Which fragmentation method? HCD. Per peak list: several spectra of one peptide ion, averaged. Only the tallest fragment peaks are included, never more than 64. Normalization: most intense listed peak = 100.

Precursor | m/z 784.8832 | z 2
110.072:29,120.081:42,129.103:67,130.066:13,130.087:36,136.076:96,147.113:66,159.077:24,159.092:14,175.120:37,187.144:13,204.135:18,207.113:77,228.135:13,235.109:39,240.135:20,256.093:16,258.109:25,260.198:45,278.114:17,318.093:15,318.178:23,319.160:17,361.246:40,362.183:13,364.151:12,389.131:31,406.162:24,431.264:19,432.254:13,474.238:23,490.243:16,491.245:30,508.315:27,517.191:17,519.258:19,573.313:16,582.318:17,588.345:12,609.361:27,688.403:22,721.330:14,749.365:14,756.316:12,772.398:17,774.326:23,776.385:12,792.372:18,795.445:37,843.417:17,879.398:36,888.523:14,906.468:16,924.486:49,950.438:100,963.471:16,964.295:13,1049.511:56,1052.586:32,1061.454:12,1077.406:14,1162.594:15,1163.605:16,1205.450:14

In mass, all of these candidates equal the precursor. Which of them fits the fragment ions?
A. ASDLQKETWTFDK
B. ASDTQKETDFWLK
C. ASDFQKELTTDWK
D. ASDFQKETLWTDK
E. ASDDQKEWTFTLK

Option E: ASDDQKEWTFTLK. b and y ions matched in the spectrum: 4 for A, 4 for B, 3 for C, 3 for D and 14 for E.

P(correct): 99%
Fragment annotation:
120.081,imm F
129.103,y1-H2O
130.087,y1-NH3
147.113,y1
159.077,b2
159.092,imm W
256.093,b3-H2O
260.198,y2
318.093,int. SDD
361.246,y3
389.131,b4
508.315,y4
517.191,b5
609.361,y5
749.365,y12²⁺
756.316,b7-H2O
774.326,b7
795.445,y6
906.468,y7-H2O
924.486,y7
1052.586,y8
1061.454,b9
1163.605,y9-NH3